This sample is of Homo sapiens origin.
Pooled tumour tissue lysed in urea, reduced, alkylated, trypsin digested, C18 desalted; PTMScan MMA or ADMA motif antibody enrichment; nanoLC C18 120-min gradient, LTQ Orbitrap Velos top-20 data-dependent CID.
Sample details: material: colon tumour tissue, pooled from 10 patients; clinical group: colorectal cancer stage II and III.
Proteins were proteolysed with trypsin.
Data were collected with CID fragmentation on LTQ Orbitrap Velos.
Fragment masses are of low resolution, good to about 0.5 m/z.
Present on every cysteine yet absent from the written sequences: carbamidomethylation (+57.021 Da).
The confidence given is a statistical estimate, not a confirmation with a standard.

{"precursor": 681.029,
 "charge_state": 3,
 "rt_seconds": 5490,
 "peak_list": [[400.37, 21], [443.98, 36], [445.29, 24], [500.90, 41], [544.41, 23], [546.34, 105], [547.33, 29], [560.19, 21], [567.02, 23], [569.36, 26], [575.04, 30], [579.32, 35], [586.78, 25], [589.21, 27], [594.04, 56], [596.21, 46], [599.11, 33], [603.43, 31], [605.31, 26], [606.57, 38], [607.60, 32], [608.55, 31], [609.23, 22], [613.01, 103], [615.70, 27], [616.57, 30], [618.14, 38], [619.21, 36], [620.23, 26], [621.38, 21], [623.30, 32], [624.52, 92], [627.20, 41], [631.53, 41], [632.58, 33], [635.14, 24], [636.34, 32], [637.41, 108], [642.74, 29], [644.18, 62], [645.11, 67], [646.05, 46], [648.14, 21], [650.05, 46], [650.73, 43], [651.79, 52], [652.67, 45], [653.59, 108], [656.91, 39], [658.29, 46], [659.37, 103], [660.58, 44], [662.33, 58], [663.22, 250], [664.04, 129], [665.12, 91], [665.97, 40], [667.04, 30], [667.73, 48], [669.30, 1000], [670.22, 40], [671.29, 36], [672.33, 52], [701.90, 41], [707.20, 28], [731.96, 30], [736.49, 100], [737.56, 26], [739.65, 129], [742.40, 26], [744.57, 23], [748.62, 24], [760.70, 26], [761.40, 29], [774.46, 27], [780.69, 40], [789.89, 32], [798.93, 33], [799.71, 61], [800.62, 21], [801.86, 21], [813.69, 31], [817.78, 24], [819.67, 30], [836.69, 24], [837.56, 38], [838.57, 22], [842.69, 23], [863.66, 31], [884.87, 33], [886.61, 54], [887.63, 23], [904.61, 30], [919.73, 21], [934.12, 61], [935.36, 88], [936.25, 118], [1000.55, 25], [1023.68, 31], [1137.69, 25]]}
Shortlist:
- LPEPVTVTWNSGTLTNGVR | 99%
Modified residues: none; Elemental formula: C90H145N25O29; Calculated mass: 2040.0640 Da; Explained intensity: 18%; Cleavages seen: 9 of 18; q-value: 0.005
Fragment assignments:
m/z 445.29: y4
m/z 546.34: y5
m/z 547.33: y5 M+1
m/z 613.01: b11++
m/z 637.41: b6
m/z 653.59: y12++
m/z 659.37: y6
m/z 736.49: b7
m/z 737.56: b7 M+1
m/z 739.65: b14-H2O++
m/z 837.56: b8
m/z 838.57: b8 M+1
m/z 904.61: y9
m/z 1023.68: b9
m/z 1137.69: b10